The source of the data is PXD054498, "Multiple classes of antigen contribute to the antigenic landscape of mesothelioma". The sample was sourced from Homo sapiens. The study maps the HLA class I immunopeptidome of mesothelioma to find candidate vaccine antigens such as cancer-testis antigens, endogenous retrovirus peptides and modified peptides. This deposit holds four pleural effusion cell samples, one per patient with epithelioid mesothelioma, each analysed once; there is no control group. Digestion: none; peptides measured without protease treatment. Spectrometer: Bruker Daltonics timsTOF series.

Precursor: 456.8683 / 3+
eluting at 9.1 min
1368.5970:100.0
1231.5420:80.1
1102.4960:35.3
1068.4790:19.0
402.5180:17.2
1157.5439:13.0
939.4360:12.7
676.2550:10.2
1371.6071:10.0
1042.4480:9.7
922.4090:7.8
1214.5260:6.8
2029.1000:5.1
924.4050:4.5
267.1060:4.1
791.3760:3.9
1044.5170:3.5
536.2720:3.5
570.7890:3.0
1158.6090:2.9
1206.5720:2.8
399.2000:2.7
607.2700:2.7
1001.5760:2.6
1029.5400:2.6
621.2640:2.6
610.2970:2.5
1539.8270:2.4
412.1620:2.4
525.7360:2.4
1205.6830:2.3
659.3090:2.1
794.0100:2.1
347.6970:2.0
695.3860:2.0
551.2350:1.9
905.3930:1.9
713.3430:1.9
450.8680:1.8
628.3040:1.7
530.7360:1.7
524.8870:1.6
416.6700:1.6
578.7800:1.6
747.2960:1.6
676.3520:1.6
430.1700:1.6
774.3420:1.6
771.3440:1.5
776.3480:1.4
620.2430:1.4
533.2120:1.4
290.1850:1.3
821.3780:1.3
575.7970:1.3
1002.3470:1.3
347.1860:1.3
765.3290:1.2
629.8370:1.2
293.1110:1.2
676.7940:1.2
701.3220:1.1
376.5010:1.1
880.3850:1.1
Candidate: HEYMDRARQY - 0.99
Mods: none
Elemental formula: C58H85N19O18S
Monoisotopic mass: 1367.6041 Da
Precursor error: -15.3 ppm
Share of listed intensity explained: 64%
Bonds covered: 5 of 9
Protein match: Ragulator complex protein LAMTOR1 (LAMTOR1, Q6IAA8)
Protein positions: 79-88
Residues the ladder does not order: M4-D5, A7-Y10
Ion assignments: [(267.11, "b2+"), (293.11, "y2-NH3+"), (347.19, "y5++"), (412.16, "b3-H2O+"), (416.67, "b6++"), (430.17, "b3+"), (450.87, "precursor-H2O+++"), (607.27, "y9-H2O++"), (676.35, "y5-NH3+"), (791.38, "y6-NH3+"), (922.41, "y7-NH3+"), (939.44, "y7+"), (1042.45, "b8-NH3+"), (1102.50, "y8+"), (1214.53, "y9-NH3+"), (1231.54, "y9+"), (1368.60, "precursor+")]